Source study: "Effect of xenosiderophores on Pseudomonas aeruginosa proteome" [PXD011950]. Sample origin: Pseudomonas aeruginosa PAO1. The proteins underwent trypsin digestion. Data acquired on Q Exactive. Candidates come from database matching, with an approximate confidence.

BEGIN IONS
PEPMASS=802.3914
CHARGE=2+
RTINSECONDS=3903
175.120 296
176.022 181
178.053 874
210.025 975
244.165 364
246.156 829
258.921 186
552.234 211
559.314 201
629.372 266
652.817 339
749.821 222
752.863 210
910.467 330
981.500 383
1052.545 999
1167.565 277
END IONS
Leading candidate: VAEHDAATLATYDAR
Conf.: 0.99
Calculated mass: 1602.7638 Da | Precursor error: +2.8 ppm | Share of listed intensity explained: 54% | Protein's organism: Pseudomonas aeruginosa | Measured neutral mass: 1602.768 Da | Residues whose order the peaks leave open: A2-E3, T8-D13
Peak identities: y10 (1052.545), y2 (246.156), y9 (981.500), y12²⁺ (652.817), y8 (910.467), y1 (175.120), y11 (1167.565), b5 (552.234), y14²⁺ (752.863)